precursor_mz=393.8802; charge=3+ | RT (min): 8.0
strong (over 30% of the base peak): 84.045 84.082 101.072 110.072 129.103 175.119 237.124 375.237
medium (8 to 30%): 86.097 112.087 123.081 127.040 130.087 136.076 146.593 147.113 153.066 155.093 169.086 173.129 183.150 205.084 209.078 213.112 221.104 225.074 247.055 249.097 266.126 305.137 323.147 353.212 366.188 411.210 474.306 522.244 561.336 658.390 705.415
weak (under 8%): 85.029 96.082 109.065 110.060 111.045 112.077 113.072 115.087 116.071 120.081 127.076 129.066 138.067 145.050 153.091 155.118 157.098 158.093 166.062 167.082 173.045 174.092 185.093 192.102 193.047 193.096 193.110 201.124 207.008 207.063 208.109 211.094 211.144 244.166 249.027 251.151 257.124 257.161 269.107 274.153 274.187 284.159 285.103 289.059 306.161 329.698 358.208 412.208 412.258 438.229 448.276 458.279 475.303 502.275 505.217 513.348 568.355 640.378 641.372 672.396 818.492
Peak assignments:
  84.045 Q-NH3 immonium
  101.072 Q immonium
  110.072 H immonium
  112.087 R-NH3 immonium
  158.093 y1-NH3
  175.119 y1
  249.097 b2-NH3
  257.124 internal QGA
  257.161 y2-NH3
  266.126 b2
  274.187 y2
  284.159 internal PSV
  305.137 b3-H2O
  323.147 b3
  329.698 y6²⁺
  358.208 y3-NH3
  375.237 y3
  474.306 y4
  505.217 b5-NH3
  522.244 b5
  561.336 y5
  640.378 y6-H2O
  658.390 y6
First choice: HQGAQPSVTVR (0.99)
Modified residues: none | Formula: C49H82N18O16 | Precursor mass error: +2.7 ppm | Share of listed intensity explained: 39% | Bond coverage: 8 of 10 | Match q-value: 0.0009 | Source protein: Small ribosomal subunit protein bS16 (rpsP, A0A0K2GGK0) | Location: 61-71 | Species: Nitrospira moscoviensis | Neutral mass: 1178.619 Da | Termini: one end was not made by the enzyme

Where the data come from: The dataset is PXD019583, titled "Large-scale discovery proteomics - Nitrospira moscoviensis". Taxonomy: Nitrospira moscoviensis. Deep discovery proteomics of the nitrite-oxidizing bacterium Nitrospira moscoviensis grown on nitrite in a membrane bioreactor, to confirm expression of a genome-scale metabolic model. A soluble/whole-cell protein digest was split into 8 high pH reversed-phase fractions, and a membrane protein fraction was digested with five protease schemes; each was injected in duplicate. Conditions of this sample: strain: M-1; genome: NZ_CP011801.1; material: cells; medium: NOB mineral salts medium with nitrite; setting: membrane bioreactor, steady state; extract: membrane protein fraction (DDM solubilised). The proteins underwent trypsin digestion. These spectra were measured on Q Exactive.